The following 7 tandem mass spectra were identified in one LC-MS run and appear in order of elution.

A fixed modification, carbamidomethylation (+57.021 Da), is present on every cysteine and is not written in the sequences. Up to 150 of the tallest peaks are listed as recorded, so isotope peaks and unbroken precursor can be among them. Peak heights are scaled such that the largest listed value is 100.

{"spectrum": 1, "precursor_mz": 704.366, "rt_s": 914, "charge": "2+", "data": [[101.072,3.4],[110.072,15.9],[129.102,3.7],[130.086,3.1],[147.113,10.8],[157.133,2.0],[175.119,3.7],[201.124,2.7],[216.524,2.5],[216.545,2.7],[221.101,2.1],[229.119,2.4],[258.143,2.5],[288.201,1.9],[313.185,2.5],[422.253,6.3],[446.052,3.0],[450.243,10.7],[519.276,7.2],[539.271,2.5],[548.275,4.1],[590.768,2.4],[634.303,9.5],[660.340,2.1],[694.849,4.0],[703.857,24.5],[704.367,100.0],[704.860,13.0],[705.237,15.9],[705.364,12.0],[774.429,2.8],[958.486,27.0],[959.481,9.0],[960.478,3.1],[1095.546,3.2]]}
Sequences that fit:
1. LAQHPQVN[+0.9840]ATAEK | strong
Mods: deamidation on N8
Molecular formula: C60H98N18O21
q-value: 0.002
Neutral mass: 1406.717 Da
What each peak is:
mz,ion
101.072,immonium Q
110.072,immonium H
129.102,y1-H2O
130.086,y1-NH3
147.113,y1
157.133,a2
258.143,y2-H2O
313.185,b3
422.253,a4
450.243,b4
519.276,y5
539.271,y10-H2O++
548.275,y10++
634.303,y6
704.367,parent++
774.429,b7
958.486,y9
959.481,y9 iso1
960.478,y9 iso2
1095.546,y10

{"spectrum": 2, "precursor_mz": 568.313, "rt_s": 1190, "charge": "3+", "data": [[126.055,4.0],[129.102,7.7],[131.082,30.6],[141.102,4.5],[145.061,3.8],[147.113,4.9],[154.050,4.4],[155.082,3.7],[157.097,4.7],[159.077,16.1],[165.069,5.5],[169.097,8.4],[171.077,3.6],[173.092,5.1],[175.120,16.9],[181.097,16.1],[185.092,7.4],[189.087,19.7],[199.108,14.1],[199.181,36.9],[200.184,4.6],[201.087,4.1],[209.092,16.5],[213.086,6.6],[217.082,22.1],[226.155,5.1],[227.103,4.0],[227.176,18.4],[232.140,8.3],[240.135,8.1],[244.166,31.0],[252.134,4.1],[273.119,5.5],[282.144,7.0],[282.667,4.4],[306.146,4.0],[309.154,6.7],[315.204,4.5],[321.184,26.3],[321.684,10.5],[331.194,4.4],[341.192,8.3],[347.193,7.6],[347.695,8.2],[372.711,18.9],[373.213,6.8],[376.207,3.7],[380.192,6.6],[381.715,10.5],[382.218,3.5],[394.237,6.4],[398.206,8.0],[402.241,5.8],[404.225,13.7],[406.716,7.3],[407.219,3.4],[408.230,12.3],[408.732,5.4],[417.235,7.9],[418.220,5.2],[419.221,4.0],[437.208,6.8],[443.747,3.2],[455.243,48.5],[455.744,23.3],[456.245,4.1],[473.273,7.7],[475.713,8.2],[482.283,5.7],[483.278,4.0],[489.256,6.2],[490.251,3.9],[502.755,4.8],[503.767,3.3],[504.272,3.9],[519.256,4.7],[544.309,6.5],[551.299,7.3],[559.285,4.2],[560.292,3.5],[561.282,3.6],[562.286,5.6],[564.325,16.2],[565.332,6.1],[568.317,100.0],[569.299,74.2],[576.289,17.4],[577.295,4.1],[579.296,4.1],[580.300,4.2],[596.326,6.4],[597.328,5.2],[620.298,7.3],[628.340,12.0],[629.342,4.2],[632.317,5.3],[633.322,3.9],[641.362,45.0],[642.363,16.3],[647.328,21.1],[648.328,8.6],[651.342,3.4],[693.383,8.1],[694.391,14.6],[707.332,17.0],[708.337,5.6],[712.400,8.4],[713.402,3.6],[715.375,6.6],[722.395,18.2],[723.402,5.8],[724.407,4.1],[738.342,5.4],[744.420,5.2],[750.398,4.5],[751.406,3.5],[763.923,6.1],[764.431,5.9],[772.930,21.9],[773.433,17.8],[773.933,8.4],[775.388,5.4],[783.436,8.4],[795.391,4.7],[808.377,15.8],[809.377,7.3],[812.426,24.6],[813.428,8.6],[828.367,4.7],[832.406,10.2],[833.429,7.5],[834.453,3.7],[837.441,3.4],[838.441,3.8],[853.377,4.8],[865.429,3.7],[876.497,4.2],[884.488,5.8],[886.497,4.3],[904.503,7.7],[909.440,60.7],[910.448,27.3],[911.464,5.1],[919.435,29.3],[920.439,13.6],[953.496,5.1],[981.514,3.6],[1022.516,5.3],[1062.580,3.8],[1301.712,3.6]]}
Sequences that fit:
1. SAPARPAAPTAAPAASAPK | very strong
Mods: none
Molecular formula: C74H123N23O23
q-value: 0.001
Neutral mass: 1701.917 Da
What each peak is:
mz,ion
129.102,y1-H2O
131.082,a2
147.113,y1
159.077,b2
226.155,y2-H2O
240.135,internal APA
244.166,y2
309.154,b4-H2O
315.204,y3
321.184,y7++
321.684,y7++ iso1
347.695,y8-H2O++
398.206,internal PAASA
473.273,y5
544.309,y6
564.325,internal PARPAA
565.332,internal PARPAA iso1
568.317,parent+++
641.362,y7
642.363,y7 iso1
694.391,y8-H2O
712.400,y8
713.402,y8 iso1
722.395,b8
723.402,b8 iso1
724.407,b8 iso2
763.923,y17-H2O++
764.431,y17-H2O++ iso1
772.930,y17++
773.433,y17++ iso1
773.933,y17++ iso2
783.436,y9
884.488,y10

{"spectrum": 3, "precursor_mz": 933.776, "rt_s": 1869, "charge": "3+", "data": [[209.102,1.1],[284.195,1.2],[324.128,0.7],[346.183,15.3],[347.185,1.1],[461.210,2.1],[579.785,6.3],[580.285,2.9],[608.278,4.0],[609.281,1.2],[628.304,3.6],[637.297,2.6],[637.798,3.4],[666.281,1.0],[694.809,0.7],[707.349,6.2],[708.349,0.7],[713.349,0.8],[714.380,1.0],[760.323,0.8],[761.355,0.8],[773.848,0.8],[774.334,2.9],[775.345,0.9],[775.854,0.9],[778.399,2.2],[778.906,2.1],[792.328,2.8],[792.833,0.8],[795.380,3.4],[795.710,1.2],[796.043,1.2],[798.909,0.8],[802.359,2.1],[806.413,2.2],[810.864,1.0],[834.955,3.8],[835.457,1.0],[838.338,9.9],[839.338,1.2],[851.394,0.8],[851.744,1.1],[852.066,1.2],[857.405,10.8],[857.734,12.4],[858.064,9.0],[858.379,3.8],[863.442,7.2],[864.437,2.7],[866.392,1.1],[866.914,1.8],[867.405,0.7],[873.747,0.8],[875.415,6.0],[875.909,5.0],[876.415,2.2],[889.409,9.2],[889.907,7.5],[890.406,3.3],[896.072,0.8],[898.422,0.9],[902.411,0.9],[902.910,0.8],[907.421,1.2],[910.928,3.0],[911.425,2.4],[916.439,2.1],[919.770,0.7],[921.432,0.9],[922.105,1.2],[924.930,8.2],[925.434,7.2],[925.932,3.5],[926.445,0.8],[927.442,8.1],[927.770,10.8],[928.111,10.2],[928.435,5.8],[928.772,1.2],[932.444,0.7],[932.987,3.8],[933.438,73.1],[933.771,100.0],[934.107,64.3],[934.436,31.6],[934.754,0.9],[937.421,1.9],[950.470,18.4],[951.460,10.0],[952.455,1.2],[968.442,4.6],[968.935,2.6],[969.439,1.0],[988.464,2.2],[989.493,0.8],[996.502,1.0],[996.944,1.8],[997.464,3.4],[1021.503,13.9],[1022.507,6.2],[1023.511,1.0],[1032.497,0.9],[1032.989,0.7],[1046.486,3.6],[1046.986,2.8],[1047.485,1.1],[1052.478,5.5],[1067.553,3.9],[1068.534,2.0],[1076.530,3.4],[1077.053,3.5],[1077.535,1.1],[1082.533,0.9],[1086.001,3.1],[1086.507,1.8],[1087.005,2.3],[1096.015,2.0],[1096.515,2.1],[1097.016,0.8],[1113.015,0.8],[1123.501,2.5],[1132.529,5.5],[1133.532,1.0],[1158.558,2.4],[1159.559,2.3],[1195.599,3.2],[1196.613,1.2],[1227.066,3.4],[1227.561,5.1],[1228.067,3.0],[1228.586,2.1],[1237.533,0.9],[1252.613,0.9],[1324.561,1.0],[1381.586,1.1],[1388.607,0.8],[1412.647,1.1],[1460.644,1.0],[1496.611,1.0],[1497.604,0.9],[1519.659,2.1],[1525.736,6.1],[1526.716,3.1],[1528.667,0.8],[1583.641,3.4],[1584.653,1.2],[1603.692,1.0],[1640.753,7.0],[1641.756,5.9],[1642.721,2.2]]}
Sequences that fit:
1. LDGEGRPTVAAQGSADDHASGVVFDGGGR via the M+1 peak | very strong
Mods: none
Molecular formula: C115H180N38O44
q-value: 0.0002
Neutral mass: 2798.306 Da (M+1 peak)
What each peak is:
mz,ion
209.102,internal HA
324.128,internal DHA
346.183,y4
347.185,y4 iso1
461.210,y5
579.785,y12++
580.285,y12++ iso1
608.278,y6
609.281,y6 iso1
628.304,b6
637.297,y13++
637.798,y13++ iso1
694.809,y14++
707.349,y7
708.349,y7 iso1
773.848,y16++
802.359,y17++
806.413,y8
857.405,y27+++
857.734,y27+++ iso1
858.064,y27+++ iso2
863.442,y9
866.392,y18++
889.409,b18++
889.907,b18++ iso1
890.406,b18++ iso2
924.930,b19++
925.434,b19++ iso1
925.932,b19++ iso2
927.442,parent-H2O+++
927.770,parent-H2O+++ iso1
928.111,parent-H2O+++ iso2
933.438,parent+++
933.771,parent+++ iso1
934.107,parent+++ iso2
934.436,parent+++ iso3
937.421,y20++
950.470,y10
968.442,b20++
968.935,b20++ iso1
969.439,b20++ iso2
996.502,b10
996.944,b21++
1021.503,y11
1022.507,y11 iso1
1023.511,y11 iso2
1046.486,b22++
1046.986,b22++ iso1
1047.485,b22++ iso2
1067.553,b11
1086.001,y23++
1086.507,y23++ iso1
1087.005,y23++ iso2
1096.015,b23++
1096.515,b23++ iso1
1097.016,b23++ iso2
1158.558,y12
1159.559,y12 iso1
1195.599,b12
1196.613,b12 iso1
1227.066,b25++
1227.561,b25++ iso1
1228.067,b25++ iso2
1252.613,b13
1388.607,y14
1525.736,b16
1528.667,y16-H2O
1603.692,y17
1640.753,b17
1641.756,b17 iso1

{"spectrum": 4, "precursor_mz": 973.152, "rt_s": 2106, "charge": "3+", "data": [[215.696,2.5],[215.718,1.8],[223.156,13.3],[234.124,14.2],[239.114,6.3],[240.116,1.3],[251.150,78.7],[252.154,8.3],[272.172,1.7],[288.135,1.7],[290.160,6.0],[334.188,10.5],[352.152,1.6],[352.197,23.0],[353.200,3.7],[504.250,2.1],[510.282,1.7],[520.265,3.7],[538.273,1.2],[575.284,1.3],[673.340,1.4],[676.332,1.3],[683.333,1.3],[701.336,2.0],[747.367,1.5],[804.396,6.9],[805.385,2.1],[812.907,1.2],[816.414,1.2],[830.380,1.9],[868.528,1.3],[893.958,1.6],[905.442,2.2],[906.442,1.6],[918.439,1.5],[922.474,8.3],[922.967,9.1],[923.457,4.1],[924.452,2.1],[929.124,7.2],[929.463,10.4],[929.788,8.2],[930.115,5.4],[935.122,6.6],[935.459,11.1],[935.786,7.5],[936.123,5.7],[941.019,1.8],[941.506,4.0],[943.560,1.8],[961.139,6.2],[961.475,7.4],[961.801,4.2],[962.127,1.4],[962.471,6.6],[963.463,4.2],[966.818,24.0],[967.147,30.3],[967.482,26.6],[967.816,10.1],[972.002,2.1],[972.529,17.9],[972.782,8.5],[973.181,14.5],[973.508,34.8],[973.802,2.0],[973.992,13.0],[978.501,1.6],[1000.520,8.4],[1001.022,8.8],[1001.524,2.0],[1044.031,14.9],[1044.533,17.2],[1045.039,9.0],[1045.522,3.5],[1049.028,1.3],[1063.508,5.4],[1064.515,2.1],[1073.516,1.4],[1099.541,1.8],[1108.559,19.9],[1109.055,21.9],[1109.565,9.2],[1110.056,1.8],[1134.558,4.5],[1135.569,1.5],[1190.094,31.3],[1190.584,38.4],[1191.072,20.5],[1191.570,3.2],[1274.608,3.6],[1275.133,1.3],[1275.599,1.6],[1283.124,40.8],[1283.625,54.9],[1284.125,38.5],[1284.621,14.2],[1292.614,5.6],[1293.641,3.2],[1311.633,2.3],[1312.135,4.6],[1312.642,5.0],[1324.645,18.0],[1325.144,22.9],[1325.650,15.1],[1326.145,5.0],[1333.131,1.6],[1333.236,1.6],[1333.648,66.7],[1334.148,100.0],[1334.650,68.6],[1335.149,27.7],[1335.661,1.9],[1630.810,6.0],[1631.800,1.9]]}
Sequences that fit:
1. LHTWYESGVGRPAGIGTATGTGATAGAGGSR via the M+1 peak | very strong
Mods: none
Molecular formula: C124H194N40O42
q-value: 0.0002
Neutral mass: 2916.434 Da (M+1 peak)
What each peak is:
mz,ion
223.156,a2
239.114,internal HT
240.116,internal HT iso1
251.150,b2
252.154,b2 iso1
288.135,internal TW
334.188,b3-H2O
352.197,b3
353.200,b3 iso1
504.250,y6
510.282,a4
520.265,b4-H2O
538.273,b4
575.284,y7
673.340,a5
676.332,y8
683.333,b5-H2O
701.336,b5
747.367,y9
804.396,y10
812.907,b15++
830.380,b6
893.958,y21++
905.442,y11
906.442,y11 iso1
922.474,y22++
935.122,y30+++
935.459,y30+++ iso1
935.786,y30+++ iso2
936.123,y30+++ iso3
966.818,parent-H2O+++
967.147,parent-H2O+++ iso1
967.482,parent-H2O+++ iso2
967.816,parent-H2O+++ iso3
1000.520,y24++
1001.022,y24++ iso1
1001.524,y24++ iso2
1044.031,y25++
1044.533,y25++ iso1
1045.039,y25++ iso2
1063.508,y13
1064.515,y13 iso1
1073.516,b9
1099.541,y26-H2O++
1108.559,y26++
1109.055,y26++ iso1
1109.565,y26++ iso2
1134.558,y14
1135.569,y14 iso1
1190.094,y27++
1274.608,y16-H2O
1283.124,y28++
1283.625,y28++ iso1
1284.125,y28++ iso2
1284.621,y28++ iso3
1292.614,y16
1324.645,y29-H2O++
1325.144,y29-H2O++ iso1
1325.650,y29-H2O++ iso2
1326.145,y29-H2O++ iso3
1333.648,y29++
1334.148,y29++ iso1
1334.650,y29++ iso2
1335.149,y29++ iso3
1630.810,y20
1631.800,y20 iso1

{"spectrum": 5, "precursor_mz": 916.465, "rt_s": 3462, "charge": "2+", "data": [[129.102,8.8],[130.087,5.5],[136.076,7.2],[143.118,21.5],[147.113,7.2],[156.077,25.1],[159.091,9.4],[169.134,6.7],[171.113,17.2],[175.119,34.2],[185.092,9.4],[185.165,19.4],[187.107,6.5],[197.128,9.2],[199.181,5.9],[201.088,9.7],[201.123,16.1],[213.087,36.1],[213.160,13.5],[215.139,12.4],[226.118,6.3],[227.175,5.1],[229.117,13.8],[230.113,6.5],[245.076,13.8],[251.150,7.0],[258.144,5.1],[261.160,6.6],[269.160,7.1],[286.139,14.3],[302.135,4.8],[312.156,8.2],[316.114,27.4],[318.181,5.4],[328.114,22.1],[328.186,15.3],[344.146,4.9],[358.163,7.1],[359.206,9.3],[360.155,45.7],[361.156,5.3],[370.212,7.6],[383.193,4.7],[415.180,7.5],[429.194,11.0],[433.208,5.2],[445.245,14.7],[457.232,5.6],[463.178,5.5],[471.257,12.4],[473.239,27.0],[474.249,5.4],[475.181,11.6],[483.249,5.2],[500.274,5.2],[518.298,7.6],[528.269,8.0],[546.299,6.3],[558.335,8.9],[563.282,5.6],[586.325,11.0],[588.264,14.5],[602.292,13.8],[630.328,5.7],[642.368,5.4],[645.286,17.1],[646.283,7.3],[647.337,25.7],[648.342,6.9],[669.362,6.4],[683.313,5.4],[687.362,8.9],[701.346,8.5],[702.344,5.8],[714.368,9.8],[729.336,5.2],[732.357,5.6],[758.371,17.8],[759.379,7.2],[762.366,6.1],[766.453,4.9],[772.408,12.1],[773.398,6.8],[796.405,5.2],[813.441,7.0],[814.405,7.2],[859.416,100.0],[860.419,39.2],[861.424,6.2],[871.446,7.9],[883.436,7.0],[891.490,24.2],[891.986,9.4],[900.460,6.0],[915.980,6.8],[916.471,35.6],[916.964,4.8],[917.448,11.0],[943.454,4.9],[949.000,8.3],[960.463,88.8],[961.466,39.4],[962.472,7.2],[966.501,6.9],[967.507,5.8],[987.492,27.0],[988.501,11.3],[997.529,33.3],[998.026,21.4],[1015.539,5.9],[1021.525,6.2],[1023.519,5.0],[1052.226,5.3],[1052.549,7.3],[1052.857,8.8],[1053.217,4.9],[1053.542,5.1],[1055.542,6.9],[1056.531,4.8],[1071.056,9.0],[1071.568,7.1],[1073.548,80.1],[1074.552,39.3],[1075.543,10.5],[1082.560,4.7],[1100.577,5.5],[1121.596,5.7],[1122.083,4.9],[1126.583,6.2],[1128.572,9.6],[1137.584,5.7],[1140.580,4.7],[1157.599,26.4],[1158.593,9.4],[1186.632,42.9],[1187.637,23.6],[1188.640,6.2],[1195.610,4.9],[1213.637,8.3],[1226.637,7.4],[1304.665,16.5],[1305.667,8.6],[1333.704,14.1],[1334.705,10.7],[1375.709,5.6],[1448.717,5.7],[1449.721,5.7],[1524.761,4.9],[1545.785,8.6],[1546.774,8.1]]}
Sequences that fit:
1. GIDPDFLLTPDEITER via the M+1 peak | very strong
Mods: none
Molecular formula: C81H127N19O29
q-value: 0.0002
Neutral mass: 1830.915 Da (M+1 peak)
What each peak is:
mz,ion
143.118,a2
171.113,b2
175.119,y1
258.144,a3
286.139,b3
328.114,internal DPD
358.163,internal DEI
360.155,internal PDF
361.156,internal PDF iso1
383.193,b4
473.239,internal PDFL
475.181,internal DPDF
518.298,y4
528.269,y9-H2O++
586.325,internal PDFLL
645.286,b6
647.337,y5
648.342,y5 iso1
758.371,b7
759.379,b7 iso1
762.366,y6
773.398,y13++
859.416,y7
860.419,y7 iso1
861.424,y7 iso2
871.446,b8
960.463,y8
961.466,y8 iso1
962.472,y8 iso2
1055.542,y9-H2O
1056.531,y9-NH3
1073.548,y9
1074.552,y9 iso1
1186.632,y10
1187.637,y10 iso1
1188.640,y10 iso2
1333.704,y11
1334.705,y11 iso1
1448.717,y12
1449.721,y12 iso1
1545.785,y13

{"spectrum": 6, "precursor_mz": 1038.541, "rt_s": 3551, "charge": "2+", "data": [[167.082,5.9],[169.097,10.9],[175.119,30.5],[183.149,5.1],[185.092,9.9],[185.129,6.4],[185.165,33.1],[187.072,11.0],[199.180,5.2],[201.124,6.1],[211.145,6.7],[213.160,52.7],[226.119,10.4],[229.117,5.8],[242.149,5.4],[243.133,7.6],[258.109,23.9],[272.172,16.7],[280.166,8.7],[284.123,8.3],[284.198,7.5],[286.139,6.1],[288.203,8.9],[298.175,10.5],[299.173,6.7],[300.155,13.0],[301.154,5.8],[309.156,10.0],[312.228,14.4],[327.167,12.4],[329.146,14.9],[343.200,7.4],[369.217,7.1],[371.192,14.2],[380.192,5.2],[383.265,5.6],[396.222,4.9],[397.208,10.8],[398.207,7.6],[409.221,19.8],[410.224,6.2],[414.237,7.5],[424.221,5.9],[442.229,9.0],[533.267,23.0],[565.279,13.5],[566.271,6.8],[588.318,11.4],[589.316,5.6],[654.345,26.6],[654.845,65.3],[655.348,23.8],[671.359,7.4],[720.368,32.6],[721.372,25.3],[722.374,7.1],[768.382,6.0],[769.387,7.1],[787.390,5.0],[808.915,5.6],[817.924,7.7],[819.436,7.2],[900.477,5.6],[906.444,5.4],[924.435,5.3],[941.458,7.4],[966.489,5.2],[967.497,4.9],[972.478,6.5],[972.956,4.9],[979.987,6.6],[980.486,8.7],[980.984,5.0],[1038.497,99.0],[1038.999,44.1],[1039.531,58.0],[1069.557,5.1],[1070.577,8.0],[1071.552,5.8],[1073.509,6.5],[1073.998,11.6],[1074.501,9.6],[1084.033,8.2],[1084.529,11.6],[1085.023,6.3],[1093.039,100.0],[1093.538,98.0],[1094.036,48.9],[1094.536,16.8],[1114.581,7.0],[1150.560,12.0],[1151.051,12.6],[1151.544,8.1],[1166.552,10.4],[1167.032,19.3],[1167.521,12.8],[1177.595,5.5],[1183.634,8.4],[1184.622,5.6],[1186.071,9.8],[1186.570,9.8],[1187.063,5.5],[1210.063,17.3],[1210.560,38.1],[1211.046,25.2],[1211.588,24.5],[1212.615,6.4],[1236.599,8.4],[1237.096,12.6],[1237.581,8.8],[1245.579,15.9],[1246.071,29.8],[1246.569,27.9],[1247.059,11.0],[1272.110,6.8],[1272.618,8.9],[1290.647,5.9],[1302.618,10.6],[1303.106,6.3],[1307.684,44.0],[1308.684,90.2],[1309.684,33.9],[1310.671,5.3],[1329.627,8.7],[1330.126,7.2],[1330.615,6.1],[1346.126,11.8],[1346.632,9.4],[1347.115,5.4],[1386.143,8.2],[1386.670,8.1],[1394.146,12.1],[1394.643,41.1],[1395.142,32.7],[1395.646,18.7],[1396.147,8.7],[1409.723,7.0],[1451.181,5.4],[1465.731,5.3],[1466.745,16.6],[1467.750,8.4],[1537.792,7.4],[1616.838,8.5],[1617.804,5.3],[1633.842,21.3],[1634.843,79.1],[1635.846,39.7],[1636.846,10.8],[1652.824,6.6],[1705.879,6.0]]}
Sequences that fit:
1. AGELAPAGTPPFFVPVDFSR via the M+1 peak | strong
Mods: none
Molecular formula: C98H143N23O27
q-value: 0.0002
Neutral mass: 2075.067 Da (M+1 peak)
What each peak is:
mz,ion
175.119,y1
258.109,b3
343.200,a4
371.192,b4
409.221,y3
410.224,y3 iso1
414.237,a5
424.221,b5-H2O
442.229,b5
654.345,y11++
654.845,y11++ iso1
655.348,y11++ iso2
720.368,y6
721.372,y6 iso1
722.374,y6 iso2
808.915,y15-NH3++
819.436,y7
900.477,y17-H2O++
1290.647,y11-NH3
1307.684,y11
1308.684,y11 iso1
1309.684,y11 iso2
1633.842,y15
1634.843,y15 iso1
1635.846,y15 iso2
1636.846,y15 iso3

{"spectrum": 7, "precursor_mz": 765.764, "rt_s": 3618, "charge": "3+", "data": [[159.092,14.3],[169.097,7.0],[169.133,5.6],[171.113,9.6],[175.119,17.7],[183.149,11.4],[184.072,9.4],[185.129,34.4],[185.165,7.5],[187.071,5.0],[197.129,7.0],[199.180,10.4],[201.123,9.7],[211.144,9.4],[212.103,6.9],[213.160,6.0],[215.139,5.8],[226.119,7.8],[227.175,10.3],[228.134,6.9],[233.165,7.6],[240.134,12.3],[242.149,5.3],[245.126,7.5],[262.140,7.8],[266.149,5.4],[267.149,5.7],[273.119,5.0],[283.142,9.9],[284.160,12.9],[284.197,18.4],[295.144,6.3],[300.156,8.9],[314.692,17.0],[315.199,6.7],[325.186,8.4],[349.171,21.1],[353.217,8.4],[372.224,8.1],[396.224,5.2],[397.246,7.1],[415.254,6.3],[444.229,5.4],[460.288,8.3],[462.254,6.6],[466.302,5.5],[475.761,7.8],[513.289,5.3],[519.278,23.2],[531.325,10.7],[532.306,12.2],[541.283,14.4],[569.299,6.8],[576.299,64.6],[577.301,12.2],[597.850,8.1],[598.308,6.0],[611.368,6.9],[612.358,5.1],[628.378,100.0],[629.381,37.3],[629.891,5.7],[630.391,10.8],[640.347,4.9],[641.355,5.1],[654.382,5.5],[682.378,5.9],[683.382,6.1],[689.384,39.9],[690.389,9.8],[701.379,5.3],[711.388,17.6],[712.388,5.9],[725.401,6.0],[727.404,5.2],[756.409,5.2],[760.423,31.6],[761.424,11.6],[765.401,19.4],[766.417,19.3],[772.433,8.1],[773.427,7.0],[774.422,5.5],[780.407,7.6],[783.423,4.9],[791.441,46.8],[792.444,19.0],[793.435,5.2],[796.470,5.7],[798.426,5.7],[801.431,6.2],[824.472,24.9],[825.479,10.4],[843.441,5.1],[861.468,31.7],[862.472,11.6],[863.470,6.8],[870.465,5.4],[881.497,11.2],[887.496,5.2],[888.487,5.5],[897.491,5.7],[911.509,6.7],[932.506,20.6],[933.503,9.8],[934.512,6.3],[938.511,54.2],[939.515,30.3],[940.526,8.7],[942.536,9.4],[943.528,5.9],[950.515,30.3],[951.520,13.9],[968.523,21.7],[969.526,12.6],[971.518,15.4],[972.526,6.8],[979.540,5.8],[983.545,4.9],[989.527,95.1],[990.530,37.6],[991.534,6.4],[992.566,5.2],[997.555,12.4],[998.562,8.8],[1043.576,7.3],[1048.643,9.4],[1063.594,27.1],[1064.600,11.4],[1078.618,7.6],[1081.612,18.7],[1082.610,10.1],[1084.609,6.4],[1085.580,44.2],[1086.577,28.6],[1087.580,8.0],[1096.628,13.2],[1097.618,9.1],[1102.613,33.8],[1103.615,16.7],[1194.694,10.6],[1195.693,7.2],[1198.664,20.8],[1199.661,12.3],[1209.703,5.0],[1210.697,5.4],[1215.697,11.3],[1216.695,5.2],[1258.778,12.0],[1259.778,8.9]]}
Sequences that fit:
1. LSTLLTDGPVVLFFYPAALTR via the M+1 peak | very strong
Mods: none
Molecular formula: C110H172N24O29
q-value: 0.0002
Neutral mass: 2294.270 Da (M+1 peak)
What each peak is:
mz,ion
175.119,y1
201.123,b2
240.134,internal PAA
284.160,b3-H2O
314.692,y6++
353.217,internal GPVV
372.224,y3-NH3
396.224,y7++
397.246,b4-H2O
415.254,b4
460.288,y4
531.325,y5
628.378,y6
629.381,y6 iso1
783.423,b8-H2O
791.441,y7
792.444,y7 iso1
801.431,b8
938.511,y8
939.515,y8 iso1
940.526,y8 iso2
979.540,b10-H2O
997.555,b10
998.562,b10 iso1
1078.618,b11-H2O
1085.580,y9
1086.577,y9 iso1
1087.580,y9 iso2
1096.628,b11
1198.664,y10
1199.661,y10 iso1
1209.703,b12
1210.697,b12 iso1

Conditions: This sample is of Frankia alni ACN14a origin. Sample details: strain: ACN14a. The peptides come from proteins digested with trypsin. Data were collected on Q Exactive.